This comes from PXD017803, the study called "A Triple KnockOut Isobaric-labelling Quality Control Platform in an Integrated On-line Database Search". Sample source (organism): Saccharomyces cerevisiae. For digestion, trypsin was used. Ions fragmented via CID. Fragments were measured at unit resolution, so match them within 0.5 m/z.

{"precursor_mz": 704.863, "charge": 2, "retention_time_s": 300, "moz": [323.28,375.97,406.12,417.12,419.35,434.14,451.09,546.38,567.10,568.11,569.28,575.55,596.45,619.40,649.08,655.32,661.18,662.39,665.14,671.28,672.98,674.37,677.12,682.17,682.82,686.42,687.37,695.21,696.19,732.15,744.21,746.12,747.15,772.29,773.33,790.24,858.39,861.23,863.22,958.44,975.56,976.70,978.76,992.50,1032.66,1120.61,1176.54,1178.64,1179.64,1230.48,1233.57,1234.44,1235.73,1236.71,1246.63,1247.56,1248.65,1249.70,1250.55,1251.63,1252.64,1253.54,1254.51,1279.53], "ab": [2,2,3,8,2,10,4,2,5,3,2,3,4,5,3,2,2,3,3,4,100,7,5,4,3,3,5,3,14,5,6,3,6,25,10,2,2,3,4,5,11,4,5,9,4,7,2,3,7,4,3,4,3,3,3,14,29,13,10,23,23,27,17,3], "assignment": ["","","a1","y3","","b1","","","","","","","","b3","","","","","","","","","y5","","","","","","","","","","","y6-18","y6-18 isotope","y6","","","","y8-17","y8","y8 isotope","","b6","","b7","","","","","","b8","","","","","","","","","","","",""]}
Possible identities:
* [iTRAQ8plex]-ENALMEQNR [99%]
Chemical formula: C50[13C]7H97N18[15N]O20S | Explained intensity: 20% | Bonds covered: 6 of 8 | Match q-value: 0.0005 | Organism: Saccharomyces cerevisiae | Measured neutral mass: 1407.711 Da